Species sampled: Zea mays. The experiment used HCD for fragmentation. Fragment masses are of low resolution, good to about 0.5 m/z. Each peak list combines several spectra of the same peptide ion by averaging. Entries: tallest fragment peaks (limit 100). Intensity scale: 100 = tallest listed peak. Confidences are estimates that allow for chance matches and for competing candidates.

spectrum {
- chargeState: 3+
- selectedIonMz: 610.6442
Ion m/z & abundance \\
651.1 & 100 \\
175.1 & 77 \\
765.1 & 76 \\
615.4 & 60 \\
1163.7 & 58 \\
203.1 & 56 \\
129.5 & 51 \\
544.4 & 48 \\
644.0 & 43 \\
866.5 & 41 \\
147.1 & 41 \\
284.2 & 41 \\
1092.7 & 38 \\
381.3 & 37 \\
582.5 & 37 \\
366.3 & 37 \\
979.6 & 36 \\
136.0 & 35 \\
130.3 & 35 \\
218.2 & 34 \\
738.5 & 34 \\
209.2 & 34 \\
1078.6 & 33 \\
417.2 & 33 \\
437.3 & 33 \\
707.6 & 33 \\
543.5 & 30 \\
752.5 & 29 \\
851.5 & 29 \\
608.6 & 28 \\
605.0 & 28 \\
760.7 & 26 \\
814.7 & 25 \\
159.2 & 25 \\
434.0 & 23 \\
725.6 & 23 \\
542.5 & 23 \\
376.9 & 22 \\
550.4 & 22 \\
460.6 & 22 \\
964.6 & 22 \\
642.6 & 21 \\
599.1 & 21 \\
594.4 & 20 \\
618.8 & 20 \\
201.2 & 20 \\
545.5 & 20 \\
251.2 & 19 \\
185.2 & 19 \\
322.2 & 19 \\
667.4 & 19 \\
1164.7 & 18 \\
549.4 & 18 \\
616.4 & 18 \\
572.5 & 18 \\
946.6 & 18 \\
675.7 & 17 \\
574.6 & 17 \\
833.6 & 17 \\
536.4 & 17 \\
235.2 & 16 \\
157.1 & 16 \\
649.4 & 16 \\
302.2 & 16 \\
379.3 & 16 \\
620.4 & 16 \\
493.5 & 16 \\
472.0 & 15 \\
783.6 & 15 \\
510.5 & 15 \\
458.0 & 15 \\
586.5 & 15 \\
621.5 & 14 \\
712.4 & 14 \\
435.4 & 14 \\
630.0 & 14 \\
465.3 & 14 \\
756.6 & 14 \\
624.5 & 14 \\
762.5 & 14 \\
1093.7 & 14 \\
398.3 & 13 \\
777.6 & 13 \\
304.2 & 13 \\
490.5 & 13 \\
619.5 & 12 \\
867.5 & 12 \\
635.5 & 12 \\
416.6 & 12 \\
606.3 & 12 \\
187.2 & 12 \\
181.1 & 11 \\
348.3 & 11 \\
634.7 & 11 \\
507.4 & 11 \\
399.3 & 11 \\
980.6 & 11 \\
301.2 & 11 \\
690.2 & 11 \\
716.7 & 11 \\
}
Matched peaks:
  136.0 Imm-Y
  147.1 y1
  175.1 a2
  185.2 b2-H2O
  201.2 y2-NH3
  203.1 b2
  218.2 y2
  284.2 b3-H2O
  302.2 b3
  381.3 y3
  417.2 b4
  490.5 y8²⁺
  543.5 y14³⁺
  544.4 y4
  545.5 y4+i
  582.5 y10²⁺
  605.0 prec-H2O³⁺
  608.6 b11²⁺
  615.4 y5
  616.4 y5+i
  644.0 b12²⁺
  651.1 y11²⁺
  667.4 b6
  707.6 y12²⁺
  725.6 b13²⁺
  738.5 b7
  752.5 y6
  765.1 y13²⁺
  814.7 y14²⁺
  851.5 b8
  866.5 y7
  867.5 y7+i
  964.6 b9
  979.6 y8
  980.6 y8+i
  1078.6 b10
  1092.7 y9
  1093.7 y9+i
  1163.7 y10
  1164.7 y10+i
Candidates, best first:
1. DSVDLHALLNHAYYAK 0.99
Chemical formula: C83H124N22O25
Explained intensity: 57%
Residues whose order the peaks leave open: D1-S2